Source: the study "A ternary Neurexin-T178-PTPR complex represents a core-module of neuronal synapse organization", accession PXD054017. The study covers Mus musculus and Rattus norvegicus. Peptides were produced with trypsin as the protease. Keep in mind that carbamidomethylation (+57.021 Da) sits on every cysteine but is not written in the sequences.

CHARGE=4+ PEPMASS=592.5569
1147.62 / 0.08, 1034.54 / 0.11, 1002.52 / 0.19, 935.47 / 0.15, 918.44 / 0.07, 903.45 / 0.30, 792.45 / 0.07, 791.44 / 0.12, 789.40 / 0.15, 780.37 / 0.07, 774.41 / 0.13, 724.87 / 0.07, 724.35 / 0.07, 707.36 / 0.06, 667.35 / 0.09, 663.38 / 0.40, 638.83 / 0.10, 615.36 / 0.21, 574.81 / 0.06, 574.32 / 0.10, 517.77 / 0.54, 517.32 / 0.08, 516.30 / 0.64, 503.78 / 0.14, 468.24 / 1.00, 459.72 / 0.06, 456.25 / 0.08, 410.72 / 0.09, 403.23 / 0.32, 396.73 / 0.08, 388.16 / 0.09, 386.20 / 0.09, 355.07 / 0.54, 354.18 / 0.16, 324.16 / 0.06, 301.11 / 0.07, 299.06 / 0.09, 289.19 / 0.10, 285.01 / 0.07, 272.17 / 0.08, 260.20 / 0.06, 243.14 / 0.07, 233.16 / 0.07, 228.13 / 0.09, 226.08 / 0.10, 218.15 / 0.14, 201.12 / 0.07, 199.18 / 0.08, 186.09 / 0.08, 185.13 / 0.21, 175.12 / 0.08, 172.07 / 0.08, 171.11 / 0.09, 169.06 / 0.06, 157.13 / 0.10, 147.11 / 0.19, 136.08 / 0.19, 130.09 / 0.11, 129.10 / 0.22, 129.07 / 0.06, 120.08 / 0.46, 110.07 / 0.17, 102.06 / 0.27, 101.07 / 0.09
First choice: RLGEHNIDVLEGNEQFINAAK
Confidence: almost certain
PTMs: none; Formula: C102H163N31O34; Precursor mass error: +0.3 ppm; Explained intensity: 63%; Backbone bonds with an ion: 14 of 20; Species: Sus scrofa; Specificity: one end was not made by the enzyme; Order not fixed by the main ion series: R1-E4, H5-N6, N13-E14, F16-I17
Ion assignments: 147.11 = y1, 218.15 = y2, 289.19 = y3, 403.23 = y4, 663.38 = y6, 791.44 = y7, 456.25 = b4, 707.36 = b6, 354.18 = b6²⁺, 410.72 = b7²⁺, 935.47 = b8, 468.24 = b8²⁺, 1034.54 = b9, 517.77 = b9²⁺, 1147.62 = b10, 574.32 = b10²⁺, 638.83 = b11²⁺, 667.35 = b12²⁺, 129.10 = y1-H2O, 130.09 = y1-NH3, 201.12 = y2-NH3, 386.20 = y4-NH3, 774.41 = y7-NH3, 903.45 = y8-NH3, 918.44 = b8-NH3, 459.72 = b8-NH3²⁺, 780.37 = b14-NH3²⁺, 171.11 = LG internal, 172.07 = GN internal, 186.09 = NA internal, 228.13 = NI internal, 243.14 = LE internal, 301.11 = EGN internal, 101.07 = imm. Q, 102.06 = imm. E, 110.07 = imm. H, 120.08 = imm. F